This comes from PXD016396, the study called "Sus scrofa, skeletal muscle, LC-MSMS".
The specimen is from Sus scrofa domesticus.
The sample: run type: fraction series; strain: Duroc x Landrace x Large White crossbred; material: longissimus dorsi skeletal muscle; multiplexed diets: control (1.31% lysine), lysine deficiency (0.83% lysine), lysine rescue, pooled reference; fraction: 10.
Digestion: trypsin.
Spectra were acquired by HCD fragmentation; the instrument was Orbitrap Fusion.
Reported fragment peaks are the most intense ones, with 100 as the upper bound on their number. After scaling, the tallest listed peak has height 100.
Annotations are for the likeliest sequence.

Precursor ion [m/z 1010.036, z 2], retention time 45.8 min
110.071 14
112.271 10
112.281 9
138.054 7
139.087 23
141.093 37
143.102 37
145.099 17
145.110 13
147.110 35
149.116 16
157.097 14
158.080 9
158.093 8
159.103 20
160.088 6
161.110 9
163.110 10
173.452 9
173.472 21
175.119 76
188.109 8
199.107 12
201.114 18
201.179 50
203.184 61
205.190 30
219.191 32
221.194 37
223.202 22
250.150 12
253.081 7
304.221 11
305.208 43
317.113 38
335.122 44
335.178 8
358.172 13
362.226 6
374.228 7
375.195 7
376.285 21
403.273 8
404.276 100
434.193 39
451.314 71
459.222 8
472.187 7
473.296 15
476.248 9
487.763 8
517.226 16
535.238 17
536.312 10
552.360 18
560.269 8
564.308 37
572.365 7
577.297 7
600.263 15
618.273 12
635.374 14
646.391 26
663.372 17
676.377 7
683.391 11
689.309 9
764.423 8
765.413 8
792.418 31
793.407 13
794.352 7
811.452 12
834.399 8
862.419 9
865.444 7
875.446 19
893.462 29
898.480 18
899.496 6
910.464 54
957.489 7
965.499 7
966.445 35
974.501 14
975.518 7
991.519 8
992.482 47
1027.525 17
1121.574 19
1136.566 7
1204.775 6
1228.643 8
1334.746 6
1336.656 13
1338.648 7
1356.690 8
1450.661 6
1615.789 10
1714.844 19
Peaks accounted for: y_1 +K[iTRAQ8plex] 451.314; y_2 +T 552.360; y_3 +M 683.391; y_5 +GA 811.452; y_6 +S 898.480; y_7 +E 1027.525; y_10 +ETV 1356.690; y_12 +C[Carbamidomethyl]V 1615.789; b_1 +[iTRAQ8plex]-V 404.276; b_2 +C[Carbamidomethyl] 564.308; b_3 +V 663.372; b_4 +E 792.418; b_5 +T 893.462; b_7 +VE 1121.574; b_10 +SGA 1336.656; y_10-H2O 1338.648; b_5-H2O 875.446; b_6-H2O 974.501; a_1 376.285; a_2 536.312; a_3 635.374; a_4 764.423; tag ion 305.208
Best match: [iTRAQ8plex]-VC[Carbamidomethyl]VETVESGAMTK[iTRAQ8plex]
Est. probability: 0.99
Modified residues: an iTRAQ 8-plex tag on the N-terminus, carbamidomethylation on C2 and an iTRAQ 8-plex tag on K13 | Formula: C71[13C]14H147N21[15N]2O28S2 | Monoisotopic mass: 2018.0638 Da | Explained intensity: 29% | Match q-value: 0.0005 | Neutral mass: 2018.057 Da | Order taken from the database: G9-A10